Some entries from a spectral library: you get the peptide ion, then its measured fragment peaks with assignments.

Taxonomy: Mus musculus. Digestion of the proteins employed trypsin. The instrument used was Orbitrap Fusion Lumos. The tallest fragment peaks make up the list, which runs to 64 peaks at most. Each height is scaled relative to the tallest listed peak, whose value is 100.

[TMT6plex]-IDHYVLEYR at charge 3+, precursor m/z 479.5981
[120.0810, 8] [136.0760, 99] [imm Y] [158.0927, 10] [y1-NH3] [173.1501, 1] [175.1193, 17] [y1] [185.1652, 4] [int. VL-CO]
[206.0928, 6] [209.1288, 1] [213.1601, 5] [int. VL] [215.1394, 3] [int. LE-CO] [225.0984, 1] [int. DH-CO] [230.1706, 19] [tag ion]
[235.1445, 8] [int. YV-CO] [236.0670, 1] [243.1343, 5] [int. LE] [247.1082, 3] [248.1811, 2] [253.0935, 2] [int. DH]
[263.1396, 3] [int. YV] [265.1187, 3] [275.1030, 1] [275.1715, 4] [278.1503, 1] [284.1767, 15]
[289.1689, 2] [b3-H2O(2+)] [298.1742, 16] [b3(2+)] [315.2600, 6] [a1] [321.1563, 13] [y2-NH3] [338.1829, 33] [y2] [342.2030, 2] [int. VLE]
[343.2549, 10] [b1] [359.2134, 3] [360.2815, 3] [365.7086, 3] [376.2236, 1] [int. YVL] [376.2764, 14]
[379.7060, 4] [b4(2+)] [386.2973, 4] [402.2558, 1] [430.2504, 5] [432.1883, 4] [449.2148, 2] [y3-H2O]
[450.1989, 2] [y3-NH3] [457.2790, 2] [458.2817, 100] [b2] [467.2253, 6] [y3] [473.2926, 2] [489.3604, 4]
[501.2876, 12] [551.3510, 1] [563.2827, 2] [y4-NH3] [567.3459, 17] [a3] [577.3302, 5] [b3-H2O] [580.3096, 24] [y4]
[586.3764, 1] [595.3407, 35] [b3] [620.3611, 2] [648.3561, 5] [679.3780, 19] [y5] [701.4035, 2]
[730.4093, 1] [a4] [758.4049, 2] [b4] [834.4194, 2] [842.4410, 7] [y6]
Chance of being right: 0.99

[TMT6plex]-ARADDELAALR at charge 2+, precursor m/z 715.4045
[136.0760, 12] [158.0927, 22] [y1-NH3] [159.0919, 22] [173.1499, 9] [175.1193, 80] [y1] [181.0974, 7]
[185.1288, 6] [int. LA] [188.1599, 8] [199.1080, 9] [220.1084, 24] [230.1706, 100] [tag ion] [235.1556, 12]
[263.1508, 10] [271.1769, 12] [y2-NH3] [273.2132, 8] [a1] [288.2036, 7] [y2] [301.2080, 8] [b1] [315.2600, 18]
[319.1731, 56] [322.1898, 8] [342.1303, 11] [342.2143, 7] [y3-NH3] [343.2550, 29] [376.2763, 14]
[379.7043, 14] [b5(2+)] [415.2870, 7] [434.2001, 11] [444.2249, 16] [b6(2+)] [444.3028, 15] [472.2975, 43]
[500.7685, 15] [b7(2+)] [522.2885, 8] [536.2859, 32] [b8(2+)] [543.3616, 15] [y5] [571.8056, 10] [b9(2+)] [600.2672, 6]
[626.3464, 9] [b4-NH3] [643.2693, 17] [643.3734, 16] [b4] [660.2952, 13] [670.3987, 14] [672.4045, 30] [y6]
[685.3834, 7] [706.8893, 45] [parent-NH3(2+)] [741.3740, 16] [b5-NH3] [741.4719, 9] [758.4005, 31] [b5] [769.4677, 9]
[787.4321, 22] [y7] [870.4164, 18] [b6-NH3] [887.4420, 17] [b6] [957.4637, 19] [973.4935, 16] [y9] [983.5020, 9] [b7-NH3]
[1043.5696, 7] [a8] [1054.5371, 9] [b8-NH3] [1071.5629, 11] [b8] [1114.6072, 15] [a9] [1142.6041, 9] [b9] [1227.6902, 11]
[1257.6573, 7] [1271.6251, 7] [1273.6298, 7] [1274.6381, 10]
Chance of being right: 0.99

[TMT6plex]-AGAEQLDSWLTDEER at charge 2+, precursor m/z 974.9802
[132.9272, 22] [146.6472, 20] [152.7133, 22] [159.0919, 40] [imm W] [169.0657, 23] [175.1191, 99] [y1]
[230.1704, 100] [tag ion] [273.2122, 30] [a1] [301.2080, 40] [b1] [304.1623, 46] [y2] [324.5505, 23] [358.2290, 45] [b2]
[413.4797, 22] [428.2611, 49] [433.2042, 68] [y3] [530.3162, 27] [a4] [548.2307, 31] [y4] [558.3076, 38] [b4]
[686.3681, 33] [b5] [690.1727, 24] [854.6441, 25] [914.4803, 72] [b7] [1035.4730, 53] [y8] [1530.4662, 28]
[1567.9210, 28] [1804.5065, 30]
Chance of being right: 0.99